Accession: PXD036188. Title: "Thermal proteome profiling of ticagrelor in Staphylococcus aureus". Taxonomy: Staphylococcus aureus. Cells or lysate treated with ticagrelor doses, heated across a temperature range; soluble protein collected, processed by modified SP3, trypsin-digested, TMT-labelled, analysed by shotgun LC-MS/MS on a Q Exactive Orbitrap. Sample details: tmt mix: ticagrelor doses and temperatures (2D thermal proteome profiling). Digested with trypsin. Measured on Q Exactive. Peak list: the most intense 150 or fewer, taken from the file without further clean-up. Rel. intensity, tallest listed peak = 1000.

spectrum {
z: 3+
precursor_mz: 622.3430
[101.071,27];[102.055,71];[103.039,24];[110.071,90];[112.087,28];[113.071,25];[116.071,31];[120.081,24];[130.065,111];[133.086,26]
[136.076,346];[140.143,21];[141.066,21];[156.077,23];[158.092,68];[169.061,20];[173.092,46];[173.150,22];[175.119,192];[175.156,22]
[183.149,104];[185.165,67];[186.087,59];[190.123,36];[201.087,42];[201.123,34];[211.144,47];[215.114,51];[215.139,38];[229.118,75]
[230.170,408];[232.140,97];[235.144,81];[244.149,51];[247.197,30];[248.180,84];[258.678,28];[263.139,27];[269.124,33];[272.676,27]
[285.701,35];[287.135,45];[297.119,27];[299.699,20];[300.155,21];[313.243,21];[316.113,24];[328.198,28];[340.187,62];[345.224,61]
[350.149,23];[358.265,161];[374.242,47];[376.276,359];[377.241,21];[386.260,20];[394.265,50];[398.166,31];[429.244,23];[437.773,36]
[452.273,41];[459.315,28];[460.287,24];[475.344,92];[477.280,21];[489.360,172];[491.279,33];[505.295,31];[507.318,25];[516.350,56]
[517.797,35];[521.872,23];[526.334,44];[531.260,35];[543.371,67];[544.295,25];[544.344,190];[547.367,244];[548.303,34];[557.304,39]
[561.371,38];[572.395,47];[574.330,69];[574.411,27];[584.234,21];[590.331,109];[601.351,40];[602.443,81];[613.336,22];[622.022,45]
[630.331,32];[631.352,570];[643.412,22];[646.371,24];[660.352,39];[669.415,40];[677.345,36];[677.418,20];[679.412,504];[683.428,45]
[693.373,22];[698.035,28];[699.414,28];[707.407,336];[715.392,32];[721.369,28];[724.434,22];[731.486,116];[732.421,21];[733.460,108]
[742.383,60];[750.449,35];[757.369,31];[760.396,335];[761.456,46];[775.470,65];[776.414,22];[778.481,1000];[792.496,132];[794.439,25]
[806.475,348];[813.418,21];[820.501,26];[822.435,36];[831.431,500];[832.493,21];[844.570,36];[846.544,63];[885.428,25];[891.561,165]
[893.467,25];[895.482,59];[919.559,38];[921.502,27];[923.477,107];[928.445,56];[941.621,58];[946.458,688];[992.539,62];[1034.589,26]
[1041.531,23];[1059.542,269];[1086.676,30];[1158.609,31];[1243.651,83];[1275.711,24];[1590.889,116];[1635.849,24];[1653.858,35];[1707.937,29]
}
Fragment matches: 101.07 imm Q | 102.06 imm E | 112.09 imm R-NH3 | 136.08 imm Y | 158.09 y1-NH3 | 173.09 int(AE-CO) | 175.12 y1 | 186.09 int(GQ) | 201.09 int(AE) | 201.12 int(ID-CO) | 215.11 y2-NH3 | 215.14 int(TL) | 229.12 int(ID) | 230.17 tag ion | 232.14 y2 | 235.14 int(YV-CO) | 263.14 int(YV) | 269.12 int(GQT-H2O) | 272.68 b2++ | 287.14 int(GQT) | 300.16 int(IDA) | 316.11 int(DAE) | 328.20 y3-NH3 | 345.22 y3 | 350.15 int(WY) | 358.27 b1 | 429.24 y4-NH3 | 460.29 b5++ | 516.35 a2 | 517.80 b6++ | 526.33 b2-H2O | 544.34 b2 | 557.30 y5-NH3 | 574.33 y5 | 613.34 y6-H2O | 631.35 y6 | 679.41 a3 | 707.41 b3 | 742.38 y7-H2O | 760.40 y7 | 778.48 a4 | 806.48 b4 | 813.42 y8-H2O | 831.43 y8 | 891.56 a5 | 919.56 b5 | 928.45 y9-H2O | 946.46 y9 | 1034.59 b6 | 1041.53 y10-H2O | 1059.54 y10 | 1158.61 y11
Call: (+229.16)-KWYVIDAEGQTLGR
Conf.: 0.60
Other possibilities: K(+229.16)WYVIDAEGQTLGR, 0.40
Taxon: Staphylococcus aureus; Neutral mass: 1864.007 Da